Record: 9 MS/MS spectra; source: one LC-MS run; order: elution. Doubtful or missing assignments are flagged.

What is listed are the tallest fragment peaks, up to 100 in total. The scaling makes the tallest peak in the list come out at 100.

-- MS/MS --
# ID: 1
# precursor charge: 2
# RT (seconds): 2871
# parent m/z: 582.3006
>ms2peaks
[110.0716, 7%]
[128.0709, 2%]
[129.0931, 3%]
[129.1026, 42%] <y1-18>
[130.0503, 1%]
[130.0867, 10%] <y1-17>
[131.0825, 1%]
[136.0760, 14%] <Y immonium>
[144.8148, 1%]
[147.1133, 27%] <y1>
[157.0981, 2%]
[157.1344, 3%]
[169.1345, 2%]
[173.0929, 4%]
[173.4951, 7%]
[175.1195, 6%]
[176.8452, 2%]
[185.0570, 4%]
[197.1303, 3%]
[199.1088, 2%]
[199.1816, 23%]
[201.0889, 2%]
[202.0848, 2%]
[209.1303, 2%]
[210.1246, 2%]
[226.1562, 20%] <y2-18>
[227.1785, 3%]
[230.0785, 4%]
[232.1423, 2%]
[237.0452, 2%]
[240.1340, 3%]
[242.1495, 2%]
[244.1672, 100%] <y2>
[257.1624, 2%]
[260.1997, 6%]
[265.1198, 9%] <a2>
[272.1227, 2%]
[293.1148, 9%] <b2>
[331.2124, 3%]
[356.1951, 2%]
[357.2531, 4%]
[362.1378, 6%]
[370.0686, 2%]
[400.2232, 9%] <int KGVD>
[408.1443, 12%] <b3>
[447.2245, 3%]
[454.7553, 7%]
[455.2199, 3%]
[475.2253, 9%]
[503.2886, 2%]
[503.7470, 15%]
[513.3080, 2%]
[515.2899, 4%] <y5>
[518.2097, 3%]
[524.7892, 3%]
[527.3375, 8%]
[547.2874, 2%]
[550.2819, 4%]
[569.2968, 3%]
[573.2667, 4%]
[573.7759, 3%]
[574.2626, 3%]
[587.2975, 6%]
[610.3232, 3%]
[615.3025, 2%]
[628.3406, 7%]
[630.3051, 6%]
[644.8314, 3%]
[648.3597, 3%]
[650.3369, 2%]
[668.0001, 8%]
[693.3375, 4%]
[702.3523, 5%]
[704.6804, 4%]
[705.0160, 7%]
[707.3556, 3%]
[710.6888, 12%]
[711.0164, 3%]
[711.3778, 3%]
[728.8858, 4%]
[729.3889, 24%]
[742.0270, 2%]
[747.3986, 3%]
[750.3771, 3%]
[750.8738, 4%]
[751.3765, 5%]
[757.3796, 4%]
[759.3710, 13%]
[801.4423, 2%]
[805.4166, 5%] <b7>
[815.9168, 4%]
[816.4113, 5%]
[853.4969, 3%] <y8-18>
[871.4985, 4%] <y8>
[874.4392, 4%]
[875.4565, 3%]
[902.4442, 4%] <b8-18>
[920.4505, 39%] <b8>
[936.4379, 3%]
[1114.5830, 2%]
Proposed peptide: YES[Formyl]LKGVDPK
Assignment confidence: 0.85
Measured neutral mass: 1162.587 Da

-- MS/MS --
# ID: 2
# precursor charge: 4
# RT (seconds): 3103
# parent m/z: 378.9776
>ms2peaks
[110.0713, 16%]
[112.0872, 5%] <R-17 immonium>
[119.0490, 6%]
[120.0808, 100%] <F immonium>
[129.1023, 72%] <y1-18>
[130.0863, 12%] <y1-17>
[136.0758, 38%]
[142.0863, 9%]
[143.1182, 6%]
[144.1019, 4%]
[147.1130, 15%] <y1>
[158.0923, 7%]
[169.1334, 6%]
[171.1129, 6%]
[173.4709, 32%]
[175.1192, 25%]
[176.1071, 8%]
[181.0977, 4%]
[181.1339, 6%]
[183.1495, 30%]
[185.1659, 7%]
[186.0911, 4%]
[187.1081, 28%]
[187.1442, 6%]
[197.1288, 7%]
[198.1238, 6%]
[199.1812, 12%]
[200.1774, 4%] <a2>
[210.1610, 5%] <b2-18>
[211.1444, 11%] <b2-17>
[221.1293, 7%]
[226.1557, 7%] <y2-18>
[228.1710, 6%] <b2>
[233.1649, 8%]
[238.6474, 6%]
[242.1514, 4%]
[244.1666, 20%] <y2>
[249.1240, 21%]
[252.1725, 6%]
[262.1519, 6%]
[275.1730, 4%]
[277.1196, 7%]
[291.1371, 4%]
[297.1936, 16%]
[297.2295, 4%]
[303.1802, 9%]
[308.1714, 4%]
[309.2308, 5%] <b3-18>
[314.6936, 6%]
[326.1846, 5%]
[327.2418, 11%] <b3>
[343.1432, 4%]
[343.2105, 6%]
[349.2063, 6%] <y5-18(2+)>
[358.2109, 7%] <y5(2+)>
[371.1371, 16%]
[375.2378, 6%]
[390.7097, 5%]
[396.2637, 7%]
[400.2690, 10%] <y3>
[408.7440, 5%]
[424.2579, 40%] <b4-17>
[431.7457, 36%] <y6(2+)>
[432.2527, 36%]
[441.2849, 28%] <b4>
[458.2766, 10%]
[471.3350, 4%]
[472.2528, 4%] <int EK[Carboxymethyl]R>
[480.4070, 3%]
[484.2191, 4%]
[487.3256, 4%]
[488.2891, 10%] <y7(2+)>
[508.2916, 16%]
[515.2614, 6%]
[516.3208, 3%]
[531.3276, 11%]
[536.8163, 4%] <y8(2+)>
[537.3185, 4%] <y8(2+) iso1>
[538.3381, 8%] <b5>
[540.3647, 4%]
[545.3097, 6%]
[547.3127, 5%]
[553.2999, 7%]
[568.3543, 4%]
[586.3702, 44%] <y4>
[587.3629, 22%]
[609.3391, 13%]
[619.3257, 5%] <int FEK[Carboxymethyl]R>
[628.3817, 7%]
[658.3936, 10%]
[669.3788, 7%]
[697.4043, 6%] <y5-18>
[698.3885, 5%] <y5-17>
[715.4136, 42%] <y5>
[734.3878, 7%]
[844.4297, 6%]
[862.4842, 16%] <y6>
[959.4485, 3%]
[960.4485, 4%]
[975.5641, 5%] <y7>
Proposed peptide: KVVNPLFEK[Carboxymethyl]RPK
Assignment confidence: 0.75
Measured neutral mass: 1511.881 Da

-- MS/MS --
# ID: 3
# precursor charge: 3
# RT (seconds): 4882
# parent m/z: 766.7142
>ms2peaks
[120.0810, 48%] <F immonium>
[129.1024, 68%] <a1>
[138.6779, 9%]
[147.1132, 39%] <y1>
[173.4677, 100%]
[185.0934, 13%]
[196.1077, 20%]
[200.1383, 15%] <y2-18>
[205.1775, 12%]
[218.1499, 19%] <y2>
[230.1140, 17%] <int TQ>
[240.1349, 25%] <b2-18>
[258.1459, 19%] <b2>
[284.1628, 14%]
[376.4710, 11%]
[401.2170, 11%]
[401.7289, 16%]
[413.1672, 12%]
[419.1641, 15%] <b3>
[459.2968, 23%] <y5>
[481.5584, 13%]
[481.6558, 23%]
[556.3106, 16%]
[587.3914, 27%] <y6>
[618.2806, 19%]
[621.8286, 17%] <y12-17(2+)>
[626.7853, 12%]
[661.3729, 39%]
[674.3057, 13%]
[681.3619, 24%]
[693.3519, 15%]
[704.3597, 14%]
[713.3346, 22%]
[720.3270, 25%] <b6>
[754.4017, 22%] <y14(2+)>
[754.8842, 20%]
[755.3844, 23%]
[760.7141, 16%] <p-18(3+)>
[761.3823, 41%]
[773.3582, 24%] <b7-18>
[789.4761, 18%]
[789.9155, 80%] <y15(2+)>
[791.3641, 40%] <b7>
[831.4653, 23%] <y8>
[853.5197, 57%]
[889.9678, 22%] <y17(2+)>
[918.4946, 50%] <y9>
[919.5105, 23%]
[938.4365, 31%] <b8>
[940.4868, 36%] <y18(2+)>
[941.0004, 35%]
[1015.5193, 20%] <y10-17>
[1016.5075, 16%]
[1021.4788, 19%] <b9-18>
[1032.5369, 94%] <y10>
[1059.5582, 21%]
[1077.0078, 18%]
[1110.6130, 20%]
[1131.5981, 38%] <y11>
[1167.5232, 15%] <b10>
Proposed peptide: [Formyl]-KTC[Carboxymethyl]TTVAFTQVNSEDKGALAK
Assignment confidence: 0.60
Other contenders: KT[Formyl]C[Carboxymethyl]TTVAFTQVNSEDKGALAK (prob. 0.25)
Measured neutral mass: 2297.121 Da

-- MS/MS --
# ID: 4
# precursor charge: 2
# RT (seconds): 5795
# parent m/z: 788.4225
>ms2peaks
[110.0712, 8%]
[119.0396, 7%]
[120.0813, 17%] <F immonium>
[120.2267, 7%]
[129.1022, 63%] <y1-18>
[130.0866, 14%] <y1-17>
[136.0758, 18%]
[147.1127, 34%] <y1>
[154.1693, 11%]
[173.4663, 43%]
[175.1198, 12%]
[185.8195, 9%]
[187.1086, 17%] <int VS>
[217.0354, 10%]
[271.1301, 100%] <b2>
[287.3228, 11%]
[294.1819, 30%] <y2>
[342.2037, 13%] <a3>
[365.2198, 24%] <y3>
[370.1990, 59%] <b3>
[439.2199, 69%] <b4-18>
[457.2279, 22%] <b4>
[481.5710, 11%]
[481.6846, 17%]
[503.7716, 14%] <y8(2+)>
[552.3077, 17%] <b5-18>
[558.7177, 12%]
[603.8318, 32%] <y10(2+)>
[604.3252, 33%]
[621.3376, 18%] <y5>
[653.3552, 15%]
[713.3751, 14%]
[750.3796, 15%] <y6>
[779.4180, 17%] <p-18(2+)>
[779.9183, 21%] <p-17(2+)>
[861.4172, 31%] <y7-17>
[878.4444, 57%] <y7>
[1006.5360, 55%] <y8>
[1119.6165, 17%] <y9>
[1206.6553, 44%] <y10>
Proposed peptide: [Formyl]-ELVSLKQEQQAFK
Assignment confidence: 0.90
Measured neutral mass: 1574.830 Da

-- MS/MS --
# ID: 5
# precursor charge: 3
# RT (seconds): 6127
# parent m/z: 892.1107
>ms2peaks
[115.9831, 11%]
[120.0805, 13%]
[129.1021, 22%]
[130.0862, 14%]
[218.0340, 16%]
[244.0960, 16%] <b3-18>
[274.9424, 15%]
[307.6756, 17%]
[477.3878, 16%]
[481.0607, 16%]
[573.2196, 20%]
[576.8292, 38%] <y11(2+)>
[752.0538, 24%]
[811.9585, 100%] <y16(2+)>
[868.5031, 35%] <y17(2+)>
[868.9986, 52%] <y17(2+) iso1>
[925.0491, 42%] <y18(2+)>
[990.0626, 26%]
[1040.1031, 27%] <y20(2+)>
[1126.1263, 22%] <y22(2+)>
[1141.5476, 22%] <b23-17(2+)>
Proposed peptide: SSSC[Carboxymethyl]GDTELLGQATLPVGSPSRPLSR isolated at M+1
Assignment confidence: 0.60
Measured neutral mass: 2673.310 Da (M+1 peak)

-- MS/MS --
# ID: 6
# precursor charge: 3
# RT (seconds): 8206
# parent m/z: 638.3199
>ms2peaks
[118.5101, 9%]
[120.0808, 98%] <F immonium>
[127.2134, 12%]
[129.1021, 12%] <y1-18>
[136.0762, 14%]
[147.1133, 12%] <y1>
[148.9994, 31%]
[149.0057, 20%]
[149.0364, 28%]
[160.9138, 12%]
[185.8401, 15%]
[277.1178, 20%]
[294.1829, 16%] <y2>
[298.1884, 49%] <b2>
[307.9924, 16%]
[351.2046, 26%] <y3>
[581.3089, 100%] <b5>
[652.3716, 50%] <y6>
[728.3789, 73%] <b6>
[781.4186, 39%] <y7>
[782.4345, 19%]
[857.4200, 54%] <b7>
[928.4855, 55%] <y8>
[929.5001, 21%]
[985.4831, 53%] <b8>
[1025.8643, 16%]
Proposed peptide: [Formyl]-IRPGEFEQFESTIGFK
Assignment confidence: 0.85
Measured neutral mass: 1911.938 Da

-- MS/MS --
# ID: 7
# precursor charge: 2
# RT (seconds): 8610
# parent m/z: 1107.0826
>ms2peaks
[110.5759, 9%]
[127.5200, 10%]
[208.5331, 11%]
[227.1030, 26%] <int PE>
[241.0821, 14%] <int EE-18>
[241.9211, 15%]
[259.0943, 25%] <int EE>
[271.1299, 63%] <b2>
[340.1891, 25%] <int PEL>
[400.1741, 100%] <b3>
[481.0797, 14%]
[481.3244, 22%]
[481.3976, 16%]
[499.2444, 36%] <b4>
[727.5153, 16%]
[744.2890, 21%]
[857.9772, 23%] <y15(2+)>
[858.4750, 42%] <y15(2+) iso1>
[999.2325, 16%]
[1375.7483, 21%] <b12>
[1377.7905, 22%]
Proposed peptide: [Formyl]-IEEVPELPLVVEDKVEGYK
Assignment confidence: 0.40
Measured neutral mass: 2212.151 Da

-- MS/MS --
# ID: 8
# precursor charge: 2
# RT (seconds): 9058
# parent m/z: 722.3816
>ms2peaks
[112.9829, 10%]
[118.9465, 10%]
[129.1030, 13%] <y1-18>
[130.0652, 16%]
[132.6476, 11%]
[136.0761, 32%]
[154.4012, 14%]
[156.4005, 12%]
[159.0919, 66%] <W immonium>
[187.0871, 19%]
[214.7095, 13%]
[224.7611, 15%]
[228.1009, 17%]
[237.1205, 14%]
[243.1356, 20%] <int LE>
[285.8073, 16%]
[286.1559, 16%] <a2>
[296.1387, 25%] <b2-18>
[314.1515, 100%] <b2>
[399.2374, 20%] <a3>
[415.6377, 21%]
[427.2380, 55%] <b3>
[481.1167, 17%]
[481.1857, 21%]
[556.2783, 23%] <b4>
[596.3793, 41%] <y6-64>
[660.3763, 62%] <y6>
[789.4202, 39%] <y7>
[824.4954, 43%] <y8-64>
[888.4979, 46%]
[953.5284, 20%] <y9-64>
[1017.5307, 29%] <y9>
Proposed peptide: [Formyl]-VWLEVEPVGM[Oxidation]LK
Assignment confidence: 0.40
Measured neutral mass: 1442.749 Da

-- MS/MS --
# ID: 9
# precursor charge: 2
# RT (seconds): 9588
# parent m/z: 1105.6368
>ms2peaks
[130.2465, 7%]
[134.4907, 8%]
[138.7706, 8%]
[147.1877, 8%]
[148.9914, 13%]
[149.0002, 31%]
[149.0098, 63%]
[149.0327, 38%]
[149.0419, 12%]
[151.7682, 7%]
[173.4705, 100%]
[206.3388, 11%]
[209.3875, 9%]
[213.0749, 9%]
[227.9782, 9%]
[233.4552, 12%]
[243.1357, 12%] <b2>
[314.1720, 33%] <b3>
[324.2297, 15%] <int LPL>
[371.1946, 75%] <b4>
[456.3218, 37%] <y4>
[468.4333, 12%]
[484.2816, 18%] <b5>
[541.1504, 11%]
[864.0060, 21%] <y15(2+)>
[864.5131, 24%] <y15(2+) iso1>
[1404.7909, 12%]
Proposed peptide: [Formyl]-TLAGLPLLVAYKEDEIPVLK
Assignment confidence: 0.35
Measured neutral mass: 2209.259 Da

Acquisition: The origin of the sample is Homo sapiens. Recorded for this sample: material: immortalized podocytes, streptavidin pulldown; treatment: BioID bait Cdc42; genotype: wild type. Digestion: trypsin. Instrument: Orbitrap Fusion.